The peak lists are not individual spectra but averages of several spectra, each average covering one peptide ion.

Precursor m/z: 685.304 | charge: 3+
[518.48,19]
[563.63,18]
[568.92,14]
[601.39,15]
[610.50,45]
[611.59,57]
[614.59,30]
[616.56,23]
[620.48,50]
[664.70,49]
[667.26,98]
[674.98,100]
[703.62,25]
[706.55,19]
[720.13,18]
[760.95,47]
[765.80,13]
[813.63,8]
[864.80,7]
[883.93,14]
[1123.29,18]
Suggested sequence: (me2)-IS(ph)S(ph)ASSDGTEVESVGTAIK(me2) [0.05]; else (me2)-ISS(ph)AS(ph)SDGTEVESVGTAIK(me2) [0.05]; else (me2)-IS(ph)SAS(ph)SDGTEVESVGTAIK(me2) [0.05]; else (me2)-ISS(ph)ASS(ph)DGTEVESVGTAIK(me2) [0.05]
The fragments leave the site open.
Fragment annotation for the first candidate: [(611.59, "b11^2"), (616.56, "y6"), (667.26, "y13^2 or b12-18^2"), (703.62, "y7"), (720.13, "b13^2"), (864.80, "y17-18^2"), (883.93, "b17^2"), (1123.29, "b10")]

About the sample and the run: Sample species: Arabidopsis thaliana. Fragmentation by CID. Fragment masses are of low resolution, good to about 0.5 m/z.